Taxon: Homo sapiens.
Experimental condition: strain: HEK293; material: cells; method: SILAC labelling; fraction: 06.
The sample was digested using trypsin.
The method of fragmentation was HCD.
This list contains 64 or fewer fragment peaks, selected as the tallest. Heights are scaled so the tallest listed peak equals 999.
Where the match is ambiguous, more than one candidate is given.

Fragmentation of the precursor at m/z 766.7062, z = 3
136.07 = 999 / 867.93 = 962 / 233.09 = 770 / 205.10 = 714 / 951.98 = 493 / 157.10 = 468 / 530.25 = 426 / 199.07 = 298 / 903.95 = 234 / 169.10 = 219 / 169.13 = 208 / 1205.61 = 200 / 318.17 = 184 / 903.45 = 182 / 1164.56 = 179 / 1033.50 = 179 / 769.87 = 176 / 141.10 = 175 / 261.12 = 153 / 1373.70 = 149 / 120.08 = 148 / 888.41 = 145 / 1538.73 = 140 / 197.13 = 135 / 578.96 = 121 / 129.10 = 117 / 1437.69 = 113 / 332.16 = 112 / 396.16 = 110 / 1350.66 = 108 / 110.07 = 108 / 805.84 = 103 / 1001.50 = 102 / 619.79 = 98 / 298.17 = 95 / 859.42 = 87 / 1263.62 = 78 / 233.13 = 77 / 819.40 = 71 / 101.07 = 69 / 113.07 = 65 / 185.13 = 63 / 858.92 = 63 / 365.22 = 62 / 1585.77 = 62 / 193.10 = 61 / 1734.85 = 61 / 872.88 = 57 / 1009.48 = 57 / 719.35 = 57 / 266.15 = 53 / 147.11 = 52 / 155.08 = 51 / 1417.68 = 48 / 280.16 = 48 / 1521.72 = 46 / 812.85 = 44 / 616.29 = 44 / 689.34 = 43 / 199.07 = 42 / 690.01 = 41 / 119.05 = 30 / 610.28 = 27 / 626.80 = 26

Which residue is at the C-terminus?
It is lysine (K).

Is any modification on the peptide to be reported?
No, none to report.

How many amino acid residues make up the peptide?
21 residues in total.

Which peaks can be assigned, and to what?
y(1) = 147.11 | y(3) = 318.17 | y(5) = 530.25 | y(8) = 888.41 | y(9) = 1001.50 | y(10) = 1164.56 | y(11) = 1263.62 | y(12) = 1350.66 | y(13) = 1437.69 | y(13)^2 = 719.35 | y(14) = 1538.73 | y(14)^2 = 769.87 | y(15)^2 = 819.40 | y(16) = 1734.85 | y(16)^2 = 867.93 | y(17)^2 = 903.45 | y(18)^2 = 951.98 | y(19)^2 = 1033.50 | y(19)^3 = 689.34 | b(2) = 233.09 | b(3) = 396.16 | y(1)-18 = 129.10 | y(14)-17 = 1521.72 | y(16)-18^2 = 858.92 | y(16)-17^2 = 859.42 | a(2) = 205.10 | int. PA-28 = 141.10 | int. PA = 169.10 | int. PV-28 = 169.13 | int. PV = 197.13 | int. YP-28 = 233.13 | int. YP = 261.12 | int. PAP = 266.15 | int. PVT-18 = 280.16 | int. PVT = 298.17 | int. YPA = 332.16 | int. PAPV = 365.22 | imm Y = 136.07 | y(17)^2 13C = 903.95

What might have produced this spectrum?
TMYPAPVTSSVYLSRDPDGNK (firm)